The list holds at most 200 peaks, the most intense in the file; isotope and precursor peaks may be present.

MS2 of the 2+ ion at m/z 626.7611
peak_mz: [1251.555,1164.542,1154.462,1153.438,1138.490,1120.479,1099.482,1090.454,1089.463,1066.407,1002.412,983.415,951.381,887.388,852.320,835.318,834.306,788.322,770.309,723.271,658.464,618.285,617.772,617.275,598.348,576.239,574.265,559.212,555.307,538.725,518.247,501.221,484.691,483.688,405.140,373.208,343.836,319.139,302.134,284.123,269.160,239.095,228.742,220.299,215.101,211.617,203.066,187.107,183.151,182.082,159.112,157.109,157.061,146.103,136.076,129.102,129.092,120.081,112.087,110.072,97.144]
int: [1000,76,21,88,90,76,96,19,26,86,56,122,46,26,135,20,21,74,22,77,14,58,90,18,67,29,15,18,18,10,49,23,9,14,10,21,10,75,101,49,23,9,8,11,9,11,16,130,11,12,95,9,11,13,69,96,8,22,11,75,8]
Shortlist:
1. VSDVEM[Oxidation]QEHY (confidence 99%)
Formula: C52H77N13O21S
Monoisotopic mass: 1251.5078 Da
Cleavages seen: 8 of 9
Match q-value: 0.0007
Organism: Homo sapiens
Order not fixed by the main ion series: Q7-E8
Annotation:
y6 852.320
b2 187.107
b3 302.134
a2 159.112
y9 1153.438
y8 1066.407
y5 723.271
Imm-H 110.072
y2 319.139
b7-17 788.322
Imm-Y 136.076
y8-64 1002.412
b3-18 284.123
y7 951.381
y4 576.239
y7-64 887.388
y6-18 834.306
y4-17 559.212
y1 182.082
int EM[Oxidation]Q 405.140

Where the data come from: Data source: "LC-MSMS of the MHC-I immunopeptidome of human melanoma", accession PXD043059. In terms of species, the sample is from Homo sapiens. Tissue or cell lysis in CHAPS buffer, MHC I immunoprecipitation with W6/32 antibody beads, acid elution, C18 stage-tip peptide isolation; nanoLC-MS/MS on Orbitrap (Q Exactive HF / HF-X), positive mode, data-dependent acquisition. Conditions of this sample: extract: MHC class I immunoprecipitated peptides. Protease treatment was omitted before the peptides were measured.